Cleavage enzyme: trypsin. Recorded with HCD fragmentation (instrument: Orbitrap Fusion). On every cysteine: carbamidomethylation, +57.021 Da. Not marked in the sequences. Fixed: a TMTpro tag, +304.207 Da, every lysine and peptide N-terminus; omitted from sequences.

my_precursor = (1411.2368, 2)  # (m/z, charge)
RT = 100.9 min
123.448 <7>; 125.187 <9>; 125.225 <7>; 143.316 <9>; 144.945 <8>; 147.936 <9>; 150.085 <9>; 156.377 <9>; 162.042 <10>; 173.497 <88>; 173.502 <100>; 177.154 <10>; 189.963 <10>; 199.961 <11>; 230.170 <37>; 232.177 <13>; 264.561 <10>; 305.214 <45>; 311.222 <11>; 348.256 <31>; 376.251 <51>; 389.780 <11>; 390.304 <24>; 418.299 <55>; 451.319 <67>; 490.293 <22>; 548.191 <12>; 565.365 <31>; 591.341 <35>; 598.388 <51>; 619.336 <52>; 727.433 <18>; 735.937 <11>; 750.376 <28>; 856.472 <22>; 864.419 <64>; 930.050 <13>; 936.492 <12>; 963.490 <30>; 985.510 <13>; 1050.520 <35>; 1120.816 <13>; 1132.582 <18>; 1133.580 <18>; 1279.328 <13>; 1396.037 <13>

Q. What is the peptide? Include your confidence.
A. ANEMNVSPASLASLFEEEFK - very high

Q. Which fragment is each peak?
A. 305.214 -> tag ion; 348.256 -> a1+; 376.251 -> b1+; 451.319 -> y1+; 490.293 -> b2+; 591.341 -> a3+; 598.388 -> y2+; 619.336 -> b3+; 727.433 -> y3+; 750.376 -> b4+; 856.472 -> y4+; 864.419 -> b5+; 963.490 -> b6+; 985.510 -> y5+; 1050.520 -> b7+; 1132.582 -> y6+; 1133.580 -> y6+ isotope

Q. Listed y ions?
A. y1, y2, y3, y4, y5 and y6.